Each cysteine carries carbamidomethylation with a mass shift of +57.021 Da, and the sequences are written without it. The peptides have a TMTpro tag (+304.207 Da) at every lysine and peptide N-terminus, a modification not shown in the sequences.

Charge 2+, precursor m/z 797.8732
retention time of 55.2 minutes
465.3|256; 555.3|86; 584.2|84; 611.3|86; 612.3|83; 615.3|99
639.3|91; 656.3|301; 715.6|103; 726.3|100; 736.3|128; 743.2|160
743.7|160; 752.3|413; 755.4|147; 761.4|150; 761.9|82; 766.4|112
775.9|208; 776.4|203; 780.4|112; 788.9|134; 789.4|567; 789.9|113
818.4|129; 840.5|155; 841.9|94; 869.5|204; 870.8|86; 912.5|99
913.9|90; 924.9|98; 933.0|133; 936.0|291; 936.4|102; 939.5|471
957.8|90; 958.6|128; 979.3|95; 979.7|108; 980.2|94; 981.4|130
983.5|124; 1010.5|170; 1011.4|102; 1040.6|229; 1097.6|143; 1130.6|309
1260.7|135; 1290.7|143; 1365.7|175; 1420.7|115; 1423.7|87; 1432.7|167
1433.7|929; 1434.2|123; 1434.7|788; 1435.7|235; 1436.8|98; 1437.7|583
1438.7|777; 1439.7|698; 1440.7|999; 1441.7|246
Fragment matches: 555.3 -> y_4; 656.3 -> y_5 +T; 755.4 -> y_6 +V; 869.5 -> y_7 +N; 983.5 -> y_8 +N; 1130.6 -> y_9 +F; 465.3 -> b_1 +C; 612.3 -> b_2 +F; 726.3 -> b_3 +N; 840.5 -> b_4 +N; 939.5 -> b_5 +V; 1040.6 -> b_6 +T; 1097.6 -> b_7 +G; 1260.7 -> b_8 +Y; 1420.7 -> b_9 +C; 639.3 -> y_5-NH3; 788.9 -> parent-H2O 2+
Call: CFNNVTGYCR
Confidence: 99%
Monoisotopic mass: 1593.7353 Da | Precursor error: -2.1 ppm | Source protein: Beta-defensin (EGK_02552, A0A8J8XVF9) | Protein positions: 24-33 | Organism: Macaca mulatta | Neutral mass: 1593.732 Da | Order not shown by the fragments: none

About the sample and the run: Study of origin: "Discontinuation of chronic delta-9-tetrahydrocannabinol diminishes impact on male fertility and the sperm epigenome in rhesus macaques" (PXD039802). Organism(s): Macaca mulatta. Adult male rhesus macaques consumed daily THC edibles with stepwise dose increases, then stopped THC; each animal served as its own control. Seminal fluid was sampled before THC, at moderate and heavy THC doses, and after discontinuation, and compared by TMT quantitative proteomics. Recorded for this sample: run type: fraction series; material: seminal fluid; mixed conditions: pre-THC, moderate THC, heavy THC and post-discontinuation samples plus pooled reference. The digesting enzyme was trypsin. Instrument of acquisition: Orbitrap Fusion. Fragment m/z values are accurate only to about 0.5.